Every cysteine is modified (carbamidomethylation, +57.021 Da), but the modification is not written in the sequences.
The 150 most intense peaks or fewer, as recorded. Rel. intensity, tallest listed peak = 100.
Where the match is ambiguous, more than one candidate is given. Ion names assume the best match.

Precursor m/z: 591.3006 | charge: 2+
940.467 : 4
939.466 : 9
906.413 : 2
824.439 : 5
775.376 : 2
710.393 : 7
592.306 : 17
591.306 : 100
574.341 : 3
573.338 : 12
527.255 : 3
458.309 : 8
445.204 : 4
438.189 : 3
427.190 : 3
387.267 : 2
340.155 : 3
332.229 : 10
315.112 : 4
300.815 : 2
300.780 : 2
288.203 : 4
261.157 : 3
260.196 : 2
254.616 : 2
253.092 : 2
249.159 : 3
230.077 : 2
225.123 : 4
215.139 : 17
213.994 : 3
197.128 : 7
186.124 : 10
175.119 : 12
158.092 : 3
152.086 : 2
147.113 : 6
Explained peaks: 175.119 is y1 +R, 288.203 is y2 +L, 458.309 is y4 +AV, 573.338 is y5 +D, 710.393 is y6 +H, 824.439 is y7 +N, 939.466 is y8 +D, 158.092 is y1-NH3, 225.123 is b2-H2O, 215.139 is a2, 230.077 is internal DN, 253.092 is internal HD, 574.341 is y5 isotope, 940.467 is y8 isotope
Ranking:
- EIDNHDAVLR [99%]
PTMs: none
Formula: C49H80N16O18
Precursor error: +2.5 ppm
Backbone bonds with an ion: 7 of 9
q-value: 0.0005
Source protein: Beta-galactoside alpha-2,6-sialyltransferase 1 (St6gal1, P13721)
Protein's organism: Rattus norvegicus
Measured neutral mass: 1180.587 Da
Order not fixed by the main ion series: E1-I2, A7-V8

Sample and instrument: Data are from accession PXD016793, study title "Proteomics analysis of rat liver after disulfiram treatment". Species sampled: Rattus norvegicus. The sample: strain: Sprague-Dawley; material: liver; treatment: none (standard diet alone); dose: 0 mg/kg body weight; medium: standard diet; time: 12 weeks. Digestion: trypsin. Acquisition: HCD on Q Exactive.